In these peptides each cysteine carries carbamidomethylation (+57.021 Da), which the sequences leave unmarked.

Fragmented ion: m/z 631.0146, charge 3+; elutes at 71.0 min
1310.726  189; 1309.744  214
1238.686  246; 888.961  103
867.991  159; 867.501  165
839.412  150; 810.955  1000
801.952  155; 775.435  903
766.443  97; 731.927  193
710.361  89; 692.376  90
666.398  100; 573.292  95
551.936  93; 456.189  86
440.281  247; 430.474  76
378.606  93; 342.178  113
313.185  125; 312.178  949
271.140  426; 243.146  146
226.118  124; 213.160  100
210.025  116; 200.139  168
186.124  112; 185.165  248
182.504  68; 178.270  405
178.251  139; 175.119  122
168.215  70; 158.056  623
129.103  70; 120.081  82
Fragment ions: y15++ (810.955) | y2 (312.178) | y14++ (775.435) | b1 (158.056) | b2 (271.140) | internal-LV-CO (185.165) | y13++ (731.927) | y16++ (867.501) | y15-H2O++ (801.952) | a2 (243.146) | y1 (175.119) | b3 (342.178) | internal-LV (213.160) | y12++ (666.398)
Leading candidate: (carb)-NIASMVRPGGLLVIDHR
Assignment confidence: 35%

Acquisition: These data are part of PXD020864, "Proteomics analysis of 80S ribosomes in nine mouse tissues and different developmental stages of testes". This one is from Mus musculus. enzyme=trypsin. The instrument was Orbitrap Fusion Lumos, and the fragmentation method was HCD.